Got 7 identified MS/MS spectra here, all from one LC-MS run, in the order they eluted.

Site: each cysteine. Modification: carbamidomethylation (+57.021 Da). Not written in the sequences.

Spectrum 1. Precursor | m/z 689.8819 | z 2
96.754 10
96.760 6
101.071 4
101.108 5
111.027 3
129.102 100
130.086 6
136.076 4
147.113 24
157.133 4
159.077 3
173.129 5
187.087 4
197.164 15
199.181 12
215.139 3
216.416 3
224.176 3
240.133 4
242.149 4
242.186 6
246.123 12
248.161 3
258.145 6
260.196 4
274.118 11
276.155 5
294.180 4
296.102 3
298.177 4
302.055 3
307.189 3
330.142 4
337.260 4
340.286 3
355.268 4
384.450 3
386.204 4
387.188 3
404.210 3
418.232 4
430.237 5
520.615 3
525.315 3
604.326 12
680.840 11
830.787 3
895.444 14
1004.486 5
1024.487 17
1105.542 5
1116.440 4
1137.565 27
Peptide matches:
* KLIEYQSIQEK (confidence 99%)
Modified residues: none | Observed mass: 1377.749 Da
Explained peaks:
101.071,imm. Q
101.108,a1+
129.102,y1-H2O+
130.086,y1-NH3+
136.076,imm. Y
147.113,y1+
224.176,b2-H2O+
242.186,b2+
258.145,y2-H2O+
276.155,y2+
337.260,b3-H2O+
355.268,b3+
386.204,y3-H2O+
387.188,y3-NH3+
404.210,y3+
604.326,y5+
895.444,y7+
1024.487,y8+
1137.565,y9+

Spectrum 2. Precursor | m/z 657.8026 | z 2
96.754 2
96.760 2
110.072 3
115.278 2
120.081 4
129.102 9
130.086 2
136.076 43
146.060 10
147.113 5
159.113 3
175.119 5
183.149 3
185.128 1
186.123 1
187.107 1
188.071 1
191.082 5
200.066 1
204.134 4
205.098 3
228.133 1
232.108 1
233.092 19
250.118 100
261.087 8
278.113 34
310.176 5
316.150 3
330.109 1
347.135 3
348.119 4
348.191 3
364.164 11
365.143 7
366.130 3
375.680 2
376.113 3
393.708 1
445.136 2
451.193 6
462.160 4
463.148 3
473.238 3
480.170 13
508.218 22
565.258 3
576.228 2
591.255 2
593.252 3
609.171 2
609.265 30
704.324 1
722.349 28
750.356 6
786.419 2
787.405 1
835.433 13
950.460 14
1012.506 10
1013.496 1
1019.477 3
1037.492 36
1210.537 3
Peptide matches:
* NYSDIITGSCGK (confidence 99%)
Modified residues: only the fixed ones | Observed mass: 1313.591 Da
Explained peaks:
129.102,y1-H2O+
130.086,y1-NH3+
136.076,imm. Y
147.113,y1+
186.123,y2-H2O+
187.107,y2-NH3+
204.134,y2+
250.118,a2+
261.087,b2-NH3+
278.113,b2+
316.150,internal-SDI
347.135,b3-H2O+
348.119,b3-NH3+
364.164,y3+
365.143,b3+
366.130,internal-YSD
451.193,y4+
462.160,b4-H2O+
463.148,b4-NH3+
480.170,b4+
508.218,y5+
565.258,a5+
576.228,b5-NH3+
591.255,y6-H2O+
593.252,b5+
609.265,y6+
722.349,y7+
835.433,y8+
950.460,y9+
1019.477,y10-H2O+
1037.492,y10+

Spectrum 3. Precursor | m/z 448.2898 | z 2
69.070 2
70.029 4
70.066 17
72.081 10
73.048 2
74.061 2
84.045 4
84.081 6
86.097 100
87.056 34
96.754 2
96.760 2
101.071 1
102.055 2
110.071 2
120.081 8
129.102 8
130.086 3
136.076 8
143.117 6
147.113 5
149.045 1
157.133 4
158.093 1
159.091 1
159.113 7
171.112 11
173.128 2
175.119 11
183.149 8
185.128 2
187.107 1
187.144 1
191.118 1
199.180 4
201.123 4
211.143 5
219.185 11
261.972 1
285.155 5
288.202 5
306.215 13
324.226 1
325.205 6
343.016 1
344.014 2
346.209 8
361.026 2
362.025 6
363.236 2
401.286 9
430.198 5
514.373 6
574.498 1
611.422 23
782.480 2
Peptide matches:
* LGNPILLR (confidence 99%)
Modified residues: none | Observed mass: 894.565 Da
Explained peaks:
70.066,imm. P
86.097,imm. L/I
87.056,imm. N
143.117,a2+
158.093,y1-NH3+
171.112,b2+
175.119,y1+
183.149,internal-PI-CO
211.143,internal-PI
285.155,b3+
288.202,y2+
306.215,y5++
324.226,internal-PIL
363.236,y6++
401.286,y3+
514.373,y4+
611.422,y5+
782.480,y7+

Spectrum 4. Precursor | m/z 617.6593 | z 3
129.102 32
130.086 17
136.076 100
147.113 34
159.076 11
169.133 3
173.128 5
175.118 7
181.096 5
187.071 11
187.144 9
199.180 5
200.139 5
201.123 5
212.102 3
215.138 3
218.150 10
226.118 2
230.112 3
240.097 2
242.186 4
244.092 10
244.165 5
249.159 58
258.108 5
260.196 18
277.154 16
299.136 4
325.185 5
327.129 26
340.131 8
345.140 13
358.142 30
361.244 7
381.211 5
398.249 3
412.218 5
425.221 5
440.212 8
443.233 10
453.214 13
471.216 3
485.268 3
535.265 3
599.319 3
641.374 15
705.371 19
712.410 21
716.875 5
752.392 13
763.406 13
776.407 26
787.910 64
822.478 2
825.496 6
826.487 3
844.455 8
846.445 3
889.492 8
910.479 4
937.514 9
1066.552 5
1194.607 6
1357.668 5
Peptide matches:
* YLAAVRPLVDDEQYAK (confidence 90%)
Modified residues: none | Observed mass: 1849.956 Da
Explained peaks:
129.102,y1-H2O+
130.086,y1-NH3+
136.076,imm. Y
147.113,y1+
200.139,y2-H2O+
201.123,y2-NH3+
218.150,y2+
230.112,internal-EQ-CO
240.097,internal-EQ-H2O
249.159,a2+
258.108,internal-EQ
277.154,b2+
381.211,y3+
398.249,internal-AAVR
716.875,y12++
752.392,y13++
787.910,y14++
844.455,y15++

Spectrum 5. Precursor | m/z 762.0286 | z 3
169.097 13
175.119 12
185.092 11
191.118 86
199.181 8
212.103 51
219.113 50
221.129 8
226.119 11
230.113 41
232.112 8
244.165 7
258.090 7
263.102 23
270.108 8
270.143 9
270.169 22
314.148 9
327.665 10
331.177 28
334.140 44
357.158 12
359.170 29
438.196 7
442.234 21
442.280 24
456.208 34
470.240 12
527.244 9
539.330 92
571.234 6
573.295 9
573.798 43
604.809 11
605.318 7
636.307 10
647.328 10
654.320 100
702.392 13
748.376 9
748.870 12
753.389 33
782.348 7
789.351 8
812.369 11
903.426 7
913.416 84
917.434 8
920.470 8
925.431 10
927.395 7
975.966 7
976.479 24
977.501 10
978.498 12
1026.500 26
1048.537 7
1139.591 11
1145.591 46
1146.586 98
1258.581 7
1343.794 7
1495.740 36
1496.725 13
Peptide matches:
* AFDPATGEPCVLICVPDGHTK (confidence 90%)
Modified residues: only the fixed ones | Observed mass: 2283.064 Da
Explained peaks:
191.118,a2+
212.103,internal-ATG-H2O
219.113,b2+
230.113,internal-ATG
270.108,internal-PDG
270.143,internal-PAT
327.665,y6++
334.140,b3+
357.158,internal-PCV
442.234,y4+
456.208,internal-PATGE
470.240,internal-PCVL
636.307,y6-H2O+
654.320,y6+
748.376,y13++
753.389,y7+
789.351,b8+
913.416,y8+
975.966,y18++
1026.500,y9+
1139.591,y10+
1258.581,b12+
1495.740,y13+

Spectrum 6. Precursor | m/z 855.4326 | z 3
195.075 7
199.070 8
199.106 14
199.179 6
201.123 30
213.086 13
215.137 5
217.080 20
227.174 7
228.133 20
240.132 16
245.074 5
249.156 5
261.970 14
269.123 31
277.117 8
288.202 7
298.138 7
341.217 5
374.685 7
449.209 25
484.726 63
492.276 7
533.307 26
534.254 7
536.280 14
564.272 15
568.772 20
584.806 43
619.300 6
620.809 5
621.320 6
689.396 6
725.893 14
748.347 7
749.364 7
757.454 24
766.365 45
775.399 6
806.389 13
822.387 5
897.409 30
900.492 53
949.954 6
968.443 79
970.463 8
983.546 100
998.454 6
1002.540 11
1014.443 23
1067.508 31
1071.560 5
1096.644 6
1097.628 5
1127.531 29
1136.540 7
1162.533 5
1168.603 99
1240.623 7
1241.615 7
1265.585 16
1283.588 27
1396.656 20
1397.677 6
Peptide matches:
* HGLEVTEMAVSELPGNPNGVWTVK (confidence 90%)
Modified residues: none | Observed mass: 2563.276 Da
Explained peaks:
199.070,internal-SE-H2O
201.123,internal-VT
217.080,internal-SE
269.123,internal-PGN
374.685,b7-H2O++
449.209,b8++
484.726,b9++
533.307,y4+
534.254,b10++
536.280,b5+
568.772,b11-H2O++
584.806,y11++
689.396,y6+
748.347,b7-H2O+
766.365,b7+
897.409,b8+
900.492,y8+
968.443,b9+
1067.508,b10+
1071.560,y10+
1136.540,b11-H2O+
1168.603,y11+
1265.585,b12-H2O+
1283.588,b12+
1396.656,b13+

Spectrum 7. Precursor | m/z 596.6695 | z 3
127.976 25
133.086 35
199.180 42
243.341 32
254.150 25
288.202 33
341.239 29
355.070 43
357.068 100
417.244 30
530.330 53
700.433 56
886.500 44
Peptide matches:
* LLASAFAEVGEGLIELR (confidence 90%)
Modified residues: none | Observed mass: 1786.987 Da
Explained peaks:
199.180,a2+
288.202,y2+
417.244,y3+
530.330,y4+
700.433,y6+
886.500,y8+

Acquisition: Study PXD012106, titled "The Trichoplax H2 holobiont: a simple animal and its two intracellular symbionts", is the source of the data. The sample was taken from Trichoplax sp. H2. Conditions of this sample: material: whole animals. The peptides come from proteins digested with trypsin. Acquired on Q Exactive with HCD.